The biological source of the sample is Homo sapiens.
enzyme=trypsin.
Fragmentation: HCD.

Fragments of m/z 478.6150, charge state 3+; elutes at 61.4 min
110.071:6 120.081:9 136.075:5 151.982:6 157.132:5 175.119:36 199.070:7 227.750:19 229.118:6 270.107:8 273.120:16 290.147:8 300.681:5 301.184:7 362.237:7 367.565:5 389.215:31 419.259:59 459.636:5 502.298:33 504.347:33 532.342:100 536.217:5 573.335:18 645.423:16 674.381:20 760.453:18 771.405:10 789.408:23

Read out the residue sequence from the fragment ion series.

The precursor, m/z 478.6150 with charge state 3+, has neutral mass 1432.823 Da.

y ladder, read from the C-terminal end, beginning with water plus a proton (19.018):
y1 175.119: +156.101 = R
y2 290.147: +115.028 = D
y3 389.215: +99.068 = V
y4 502.298: +113.083 = L/I
y5 573.335: +71.037 = A
y6 674.381: +101.046 = T
y7 789.408: +115.027 = D
Beyond the last y ion, up to the whole peptide (MH+): 644.42 = a stretch that the mass alone does not identify

Reading the b ions from the N-terminus, with a proton (1.007) as the start:
b1 362.237: +361.230 = G with the terminal +304.21
b2 419.259: +57.022 = G
b3 532.342: +113.083 = L/I
b4 645.423: +113.081 = L/I
b5 760.453: +115.030 = D

(tmtpro)-GGILDTAIVDR matches; calculated mass 1432.821 Da. These steps cannot tell L from I.

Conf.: very high
Fragment annotation: 175.119 [y1]; 229.118 [internal LD]; 273.120 [y2-NH3]; 290.147 [y2]; 362.237 [b1]; 389.215 [y3]; 419.259 [b2]; 502.298 [y4]; 504.347 [a3]; 532.342 [b3]; 573.335 [y5]; 645.423 [b4]; 674.381 [y6]; 760.453 [b5]; 771.405 [y7-H2O]; 789.408 [y7]